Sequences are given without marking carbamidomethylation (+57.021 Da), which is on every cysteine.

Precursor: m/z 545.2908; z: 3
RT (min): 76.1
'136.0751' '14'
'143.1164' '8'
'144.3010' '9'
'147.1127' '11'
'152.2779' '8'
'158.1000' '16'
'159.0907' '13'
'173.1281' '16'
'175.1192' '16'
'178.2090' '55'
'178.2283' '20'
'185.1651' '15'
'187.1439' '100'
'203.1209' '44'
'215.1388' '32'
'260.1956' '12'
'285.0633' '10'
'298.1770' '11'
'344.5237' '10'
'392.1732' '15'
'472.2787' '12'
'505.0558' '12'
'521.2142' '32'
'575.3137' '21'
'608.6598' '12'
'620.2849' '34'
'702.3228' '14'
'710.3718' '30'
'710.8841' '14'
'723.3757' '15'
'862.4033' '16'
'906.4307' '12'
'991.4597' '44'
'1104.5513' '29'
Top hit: TLTTLLEK(+114.04)VEGCR (99%)
Chemical formula: C68H120N20O24S
Theoretical neutral mass: 1632.8505 Da
Mass error: +0.0 ppm
Matched intensity: 47%
Bonds covered: 7 of 12
Measured neutral mass: 1632.851 Da
Residues whose order the peaks leave open: T1-L2, T3-L5, E7-K8, G11-C12
Marked peaks:
m/z 175.1192: y1
m/z 392.1732: y3
m/z 521.2142: y4
m/z 620.2849: y5
m/z 991.4597: y7
m/z 1104.5513: y8
m/z 710.3718: y11²⁺
m/z 215.1388: b2
m/z 298.1770: b3-H2O
m/z 187.1439: a2

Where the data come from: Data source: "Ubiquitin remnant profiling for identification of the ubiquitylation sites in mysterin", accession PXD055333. Taxonomy: Homo sapiens. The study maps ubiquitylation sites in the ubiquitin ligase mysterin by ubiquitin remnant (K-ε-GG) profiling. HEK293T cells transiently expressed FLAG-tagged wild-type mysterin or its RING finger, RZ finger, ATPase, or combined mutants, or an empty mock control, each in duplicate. Conditions of this sample: strain: HEK293T; material: cells; genotype: mysterin RING finger mutant (H4014N) overexpression; extract: K-ε-GG ubiquitin remnant peptide enrichment. Digested with trypsin. Tandem mass spectra were obtained on Orbitrap Fusion Lumos by means of HCD fragmentation.